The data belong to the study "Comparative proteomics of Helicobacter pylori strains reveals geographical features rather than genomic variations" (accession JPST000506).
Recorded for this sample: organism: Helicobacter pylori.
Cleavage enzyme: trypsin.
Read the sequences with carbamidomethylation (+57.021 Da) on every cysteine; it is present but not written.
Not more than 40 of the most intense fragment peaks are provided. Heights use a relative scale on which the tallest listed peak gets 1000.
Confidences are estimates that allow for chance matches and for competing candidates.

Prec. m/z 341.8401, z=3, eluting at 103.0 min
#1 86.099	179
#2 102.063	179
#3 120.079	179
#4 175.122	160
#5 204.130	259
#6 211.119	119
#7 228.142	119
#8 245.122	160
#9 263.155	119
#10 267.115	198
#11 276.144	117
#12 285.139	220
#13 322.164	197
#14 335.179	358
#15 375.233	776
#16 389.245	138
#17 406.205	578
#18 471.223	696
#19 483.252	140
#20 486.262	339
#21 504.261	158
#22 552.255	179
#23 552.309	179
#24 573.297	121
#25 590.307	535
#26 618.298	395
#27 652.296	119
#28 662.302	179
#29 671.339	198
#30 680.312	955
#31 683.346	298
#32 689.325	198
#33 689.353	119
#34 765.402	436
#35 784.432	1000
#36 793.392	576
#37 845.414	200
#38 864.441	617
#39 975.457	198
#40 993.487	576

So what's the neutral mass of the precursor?
Neutral mass = 3 × (m/z − 1.00728) = 1022.498 Da.

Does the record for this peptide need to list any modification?
No, none to report.

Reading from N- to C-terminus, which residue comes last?
It is lysine (K).

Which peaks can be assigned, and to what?
471.223 = b4; 406.205 = y4; 204.130 = y2; 689.325 = b6; 120.079 = imm(F); 228.142 = b2

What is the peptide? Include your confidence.
ARQDFAMGK
Confidence: near certain, 99%
Close rivals: nothing close

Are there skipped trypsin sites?
The enzyme failed to cut after R2, giving a count of 1.